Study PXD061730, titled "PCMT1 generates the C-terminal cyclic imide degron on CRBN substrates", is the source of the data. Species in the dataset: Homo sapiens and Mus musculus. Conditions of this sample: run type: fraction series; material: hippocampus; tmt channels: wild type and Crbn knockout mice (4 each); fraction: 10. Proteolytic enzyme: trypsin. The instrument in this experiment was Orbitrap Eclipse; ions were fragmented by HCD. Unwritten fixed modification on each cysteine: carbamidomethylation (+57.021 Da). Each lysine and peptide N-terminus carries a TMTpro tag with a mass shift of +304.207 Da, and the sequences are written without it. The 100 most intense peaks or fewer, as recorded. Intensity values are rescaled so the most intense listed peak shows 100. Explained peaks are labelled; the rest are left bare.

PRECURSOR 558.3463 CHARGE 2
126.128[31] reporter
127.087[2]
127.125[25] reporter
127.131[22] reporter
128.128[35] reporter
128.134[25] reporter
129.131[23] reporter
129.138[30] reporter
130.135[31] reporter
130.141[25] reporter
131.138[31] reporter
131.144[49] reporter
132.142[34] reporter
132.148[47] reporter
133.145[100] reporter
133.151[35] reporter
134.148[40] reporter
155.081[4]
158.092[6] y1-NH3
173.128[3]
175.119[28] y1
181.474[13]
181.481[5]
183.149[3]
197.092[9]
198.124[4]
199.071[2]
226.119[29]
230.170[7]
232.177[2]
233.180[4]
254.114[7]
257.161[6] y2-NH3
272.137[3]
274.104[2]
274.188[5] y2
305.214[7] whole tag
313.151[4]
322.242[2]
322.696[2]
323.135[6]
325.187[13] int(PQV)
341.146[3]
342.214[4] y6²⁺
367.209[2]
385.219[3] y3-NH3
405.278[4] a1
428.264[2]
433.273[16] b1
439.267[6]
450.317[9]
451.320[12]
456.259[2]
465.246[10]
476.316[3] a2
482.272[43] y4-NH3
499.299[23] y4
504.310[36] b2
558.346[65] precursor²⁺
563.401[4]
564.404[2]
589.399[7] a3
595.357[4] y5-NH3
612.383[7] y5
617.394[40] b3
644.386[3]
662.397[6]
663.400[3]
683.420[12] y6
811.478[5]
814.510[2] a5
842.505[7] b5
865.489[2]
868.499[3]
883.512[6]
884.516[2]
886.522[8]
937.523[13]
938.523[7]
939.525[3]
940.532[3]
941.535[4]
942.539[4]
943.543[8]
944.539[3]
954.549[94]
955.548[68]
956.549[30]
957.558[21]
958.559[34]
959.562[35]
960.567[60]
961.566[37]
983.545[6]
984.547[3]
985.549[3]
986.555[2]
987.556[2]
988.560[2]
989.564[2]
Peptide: QALPQVR
Chance of being right: 0.99
Modified residues: only the fixed ones; Theoretical neutral mass: 1114.6783 Da; Precursor mass error: -0.3 ppm; Share of listed intensity explained: 59%; Bond coverage: 5 of 6; Observed mass: 1114.678 Da; Stretches of unproven order: P4-Q5